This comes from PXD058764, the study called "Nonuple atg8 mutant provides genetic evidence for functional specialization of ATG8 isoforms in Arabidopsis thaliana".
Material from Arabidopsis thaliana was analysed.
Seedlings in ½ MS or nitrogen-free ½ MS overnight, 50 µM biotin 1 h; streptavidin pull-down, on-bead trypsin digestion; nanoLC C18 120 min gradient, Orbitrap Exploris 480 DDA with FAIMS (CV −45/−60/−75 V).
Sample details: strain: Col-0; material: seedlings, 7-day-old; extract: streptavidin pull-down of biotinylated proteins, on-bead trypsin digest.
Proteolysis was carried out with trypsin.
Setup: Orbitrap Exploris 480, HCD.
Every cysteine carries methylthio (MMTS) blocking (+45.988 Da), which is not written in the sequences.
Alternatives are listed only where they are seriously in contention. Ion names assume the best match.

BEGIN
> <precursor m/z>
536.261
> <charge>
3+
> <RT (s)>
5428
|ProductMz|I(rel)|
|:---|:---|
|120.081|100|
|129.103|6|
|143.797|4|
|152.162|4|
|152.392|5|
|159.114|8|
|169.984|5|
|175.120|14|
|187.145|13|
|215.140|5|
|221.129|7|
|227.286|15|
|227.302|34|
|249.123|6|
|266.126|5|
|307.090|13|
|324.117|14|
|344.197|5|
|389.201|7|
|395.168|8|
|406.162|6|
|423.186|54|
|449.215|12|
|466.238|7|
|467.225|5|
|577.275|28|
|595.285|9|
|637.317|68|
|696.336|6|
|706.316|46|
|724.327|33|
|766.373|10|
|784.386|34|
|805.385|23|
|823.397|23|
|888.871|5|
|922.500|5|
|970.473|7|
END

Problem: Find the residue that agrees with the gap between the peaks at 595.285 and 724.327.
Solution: A difference of 129.042 is observed; it matches glutamate (E), residue mass 129.043.

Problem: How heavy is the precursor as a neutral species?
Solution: The value is 1605.761 Da, the product of (m/z − 1.00728) and 3.

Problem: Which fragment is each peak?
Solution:
120.081 → F immonium
175.120 → y1
187.145 → internal TL-CO
215.140 → internal TL
221.129 → internal FT-CO
249.123 → internal FT
266.126 → internal HQ
307.090 → y2-NH3
324.117 → y2
395.168 → internal HQE
406.162 → y3-NH3
423.186 → y3
449.215 → b4-H2O
467.225 → b4
577.275 → b5-H2O
595.285 → b5
637.317 → y5
696.336 → a6
706.316 → b6-H2O
724.327 → b6
766.373 → y6-H2O
784.386 → y6
805.385 → b7-H2O
823.397 → b7
970.473 → b8

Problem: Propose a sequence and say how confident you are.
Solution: ESIHQEVFTLVCR
Conf.: 0.99
Other possibilities: none in contention